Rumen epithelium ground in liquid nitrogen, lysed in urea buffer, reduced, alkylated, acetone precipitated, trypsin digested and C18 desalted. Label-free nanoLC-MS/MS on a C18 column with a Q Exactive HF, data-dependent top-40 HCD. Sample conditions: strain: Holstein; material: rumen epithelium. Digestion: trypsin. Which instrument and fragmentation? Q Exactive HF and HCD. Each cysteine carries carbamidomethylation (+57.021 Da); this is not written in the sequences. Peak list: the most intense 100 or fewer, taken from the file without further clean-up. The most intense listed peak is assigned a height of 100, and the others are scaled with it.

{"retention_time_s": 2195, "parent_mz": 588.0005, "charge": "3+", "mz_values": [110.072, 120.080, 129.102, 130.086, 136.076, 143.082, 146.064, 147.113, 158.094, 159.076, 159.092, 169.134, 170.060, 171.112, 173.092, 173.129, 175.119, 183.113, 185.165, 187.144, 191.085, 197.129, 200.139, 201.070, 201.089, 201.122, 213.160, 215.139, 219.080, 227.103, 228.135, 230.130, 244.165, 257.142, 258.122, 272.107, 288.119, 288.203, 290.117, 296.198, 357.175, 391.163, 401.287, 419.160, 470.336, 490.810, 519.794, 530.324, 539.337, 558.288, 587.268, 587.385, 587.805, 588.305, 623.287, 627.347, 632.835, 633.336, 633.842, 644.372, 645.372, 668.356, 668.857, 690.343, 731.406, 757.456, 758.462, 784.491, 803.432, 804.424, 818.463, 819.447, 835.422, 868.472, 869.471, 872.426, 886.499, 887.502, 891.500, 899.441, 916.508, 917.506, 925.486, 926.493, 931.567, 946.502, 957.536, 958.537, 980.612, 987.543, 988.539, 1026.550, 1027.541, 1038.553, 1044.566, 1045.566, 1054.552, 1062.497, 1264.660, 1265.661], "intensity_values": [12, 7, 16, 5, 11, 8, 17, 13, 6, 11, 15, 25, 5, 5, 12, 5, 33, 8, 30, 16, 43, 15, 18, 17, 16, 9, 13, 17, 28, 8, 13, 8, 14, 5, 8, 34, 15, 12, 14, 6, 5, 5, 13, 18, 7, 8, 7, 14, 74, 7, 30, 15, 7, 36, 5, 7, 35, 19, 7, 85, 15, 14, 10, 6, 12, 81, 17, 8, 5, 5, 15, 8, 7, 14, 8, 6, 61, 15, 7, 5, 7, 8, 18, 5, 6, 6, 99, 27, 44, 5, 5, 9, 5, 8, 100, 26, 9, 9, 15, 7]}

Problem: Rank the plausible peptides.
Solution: IVTLAPELGHSQEVIR
Conf.: firm

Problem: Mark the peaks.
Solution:
mz,ion
110.07,H immonium
158.09,y1-NH3
175.12,y1
185.17,a2
213.16,b2
288.20,y2
296.20,b3-H2O
357.18,int(QEV)
519.79,y9^2
627.35,y5-NH3
632.84,y11^2
633.34,y11^2+i
633.84,y11^2+2i
644.37,y5
645.37,y5+i
668.36,y12^2
668.86,y12^2+i
731.41,y6
868.47,y7
869.47,y7+i
925.49,y8
926.49,y8+i
1264.66,y11
1265.66,y11+i
Probable co-eluting peptide: MSAEINEIIR [z=2] - b2 219.08, b3 290.12, y3 401.29, b4 419.16, y6 757.46, y7 886.50, y8 957.54, y9 1044.57